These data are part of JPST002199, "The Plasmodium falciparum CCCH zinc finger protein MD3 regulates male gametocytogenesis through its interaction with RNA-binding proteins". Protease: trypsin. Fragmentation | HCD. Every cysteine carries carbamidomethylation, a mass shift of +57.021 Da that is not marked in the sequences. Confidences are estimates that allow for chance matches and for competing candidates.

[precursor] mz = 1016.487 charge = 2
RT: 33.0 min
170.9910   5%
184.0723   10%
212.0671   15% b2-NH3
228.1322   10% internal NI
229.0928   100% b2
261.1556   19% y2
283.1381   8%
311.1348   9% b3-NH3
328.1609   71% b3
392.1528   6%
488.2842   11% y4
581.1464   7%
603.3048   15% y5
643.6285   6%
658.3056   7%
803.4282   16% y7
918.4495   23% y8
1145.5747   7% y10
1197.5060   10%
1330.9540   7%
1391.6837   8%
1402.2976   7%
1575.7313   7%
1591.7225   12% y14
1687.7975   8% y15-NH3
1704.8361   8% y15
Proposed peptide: NNVISNMNNIDSIDNINK [very high, 99%]
Modified residues: none; Molecular formula: C82H138N26O32S; Calculated monoisotopic mass: 2030.9691 Da; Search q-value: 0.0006